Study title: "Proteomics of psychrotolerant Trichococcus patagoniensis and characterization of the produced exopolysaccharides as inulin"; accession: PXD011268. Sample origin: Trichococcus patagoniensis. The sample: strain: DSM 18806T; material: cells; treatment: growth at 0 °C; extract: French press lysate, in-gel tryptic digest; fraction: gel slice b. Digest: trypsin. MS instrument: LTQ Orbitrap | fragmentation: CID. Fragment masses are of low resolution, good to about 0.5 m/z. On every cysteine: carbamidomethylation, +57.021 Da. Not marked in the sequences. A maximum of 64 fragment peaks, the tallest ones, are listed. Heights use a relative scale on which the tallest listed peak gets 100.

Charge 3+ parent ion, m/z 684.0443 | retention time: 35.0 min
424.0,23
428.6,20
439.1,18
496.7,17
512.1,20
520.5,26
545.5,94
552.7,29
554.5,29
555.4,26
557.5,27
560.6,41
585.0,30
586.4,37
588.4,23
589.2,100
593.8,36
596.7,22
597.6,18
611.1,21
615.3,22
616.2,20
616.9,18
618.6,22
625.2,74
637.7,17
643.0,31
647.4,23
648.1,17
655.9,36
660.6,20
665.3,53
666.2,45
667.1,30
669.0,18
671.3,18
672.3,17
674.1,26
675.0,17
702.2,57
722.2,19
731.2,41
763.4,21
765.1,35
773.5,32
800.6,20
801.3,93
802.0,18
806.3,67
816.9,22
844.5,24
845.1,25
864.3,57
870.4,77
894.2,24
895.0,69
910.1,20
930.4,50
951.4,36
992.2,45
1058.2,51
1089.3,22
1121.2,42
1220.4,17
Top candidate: YFKPTQVQQEVIPMTLK
Estimated probability: 0.99
Modifications: none | Elemental formula: C95H152N22O26S | Theoretical neutral mass: 2049.0969 Da | Error: +6.9 ppm | Share of listed intensity explained: 41% | Bond coverage: 10 of 16 | Source protein: ATP-dependent RNA helicase DbpA (dbpA, A0A2T5IB93) | Protein positions: 24-40 | Protein's organism: Trichococcus patagoniensis | Observed mass: 2049.111 Da
Peak identities:
424.0,23 "?"
428.6,20 "?"
439.1,18 "b3"
496.7,17 "b8++"
512.1,20 "?"
520.5,26 "?"
545.5,94 "?"
552.7,29 "?"
554.5,29 "?"
555.4,26 "?"
557.5,27 "?"
560.6,41 "b9++"
585.0,30 "?"
586.4,37 "?"
588.4,23 "?"
589.2,100 "y5"
593.8,36 "y10++"
596.7,22 "?"
597.6,18 "?"
611.1,21 "?"
615.3,22 "?"
616.2,20 "?"
616.9,18 "?"
618.6,22 "?"
625.2,74 "b10++"
637.7,17 "?"
643.0,31 "y11++"
647.4,23 "?"
648.1,17 "?"
655.9,36 "?"
660.6,20 "?"
665.3,53 "?"
666.2,45 "?"
667.1,30 "?"
669.0,18 "?"
671.3,18 "?"
672.3,17 "?"
674.1,26 "?"
675.0,17 "?"
702.2,57 "y6"
722.2,19 "b12-H2O++"
731.2,41 "b12++"
763.4,21 "?"
765.1,35 "b6"
773.5,32 "?"
800.6,20 "?"
801.3,93 "y7"
802.0,18 "?"
806.3,67 "y14++"
816.9,22 "?"
844.5,24 "?"
845.1,25 "b14++"
864.3,57 "b7"
870.4,77 "y15++"
894.2,24 "?"
895.0,69 "?"
910.1,20 "?"
930.4,50 "y8"
951.4,36 "?"
992.2,45 "b8"
1058.2,51 "?"
1089.3,22 "?"
1121.2,42 "?"
1220.4,17 "?"